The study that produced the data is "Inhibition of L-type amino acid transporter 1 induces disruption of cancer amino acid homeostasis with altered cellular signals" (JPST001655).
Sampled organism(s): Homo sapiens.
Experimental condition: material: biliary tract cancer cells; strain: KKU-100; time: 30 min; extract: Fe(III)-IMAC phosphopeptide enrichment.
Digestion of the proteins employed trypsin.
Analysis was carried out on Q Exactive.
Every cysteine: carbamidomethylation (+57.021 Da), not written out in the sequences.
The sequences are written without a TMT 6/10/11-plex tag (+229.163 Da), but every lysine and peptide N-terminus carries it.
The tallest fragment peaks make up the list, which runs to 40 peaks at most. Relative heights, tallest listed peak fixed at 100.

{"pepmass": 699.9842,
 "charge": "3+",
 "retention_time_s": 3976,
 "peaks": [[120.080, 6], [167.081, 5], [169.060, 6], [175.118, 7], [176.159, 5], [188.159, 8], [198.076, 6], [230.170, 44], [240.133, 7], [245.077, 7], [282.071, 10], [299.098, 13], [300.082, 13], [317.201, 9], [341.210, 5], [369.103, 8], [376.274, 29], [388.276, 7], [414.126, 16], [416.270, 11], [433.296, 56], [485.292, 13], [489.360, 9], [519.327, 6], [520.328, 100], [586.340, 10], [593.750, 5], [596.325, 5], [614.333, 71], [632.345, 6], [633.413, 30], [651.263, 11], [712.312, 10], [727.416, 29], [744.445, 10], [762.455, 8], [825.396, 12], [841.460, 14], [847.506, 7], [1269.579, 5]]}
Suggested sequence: SVS(+79.97)EINS(+79.97)DDELSGK [0.99]
Molecular formula: C75[13C]8H140N18[15N]2O38P2 | Precursor mass error: -0.7 ppm | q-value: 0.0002 | Protein match: TATA element modulatory factor (TMF1, P82094) | Location: 338-351
Fragment matches:
230.170 → tag ion
245.077 → int DE
317.201 → b1
376.274 → y1
388.276 → a2
416.270 → b2
433.296 → y2
485.292 → b3-H3PO4
520.328 → y3
614.333 → b4-H3PO4
633.413 → y4
712.312 → b4
727.416 → b5-H3PO4
744.445 → y5-H2O
762.455 → y5
825.396 → b5
841.460 → b6-H3PO4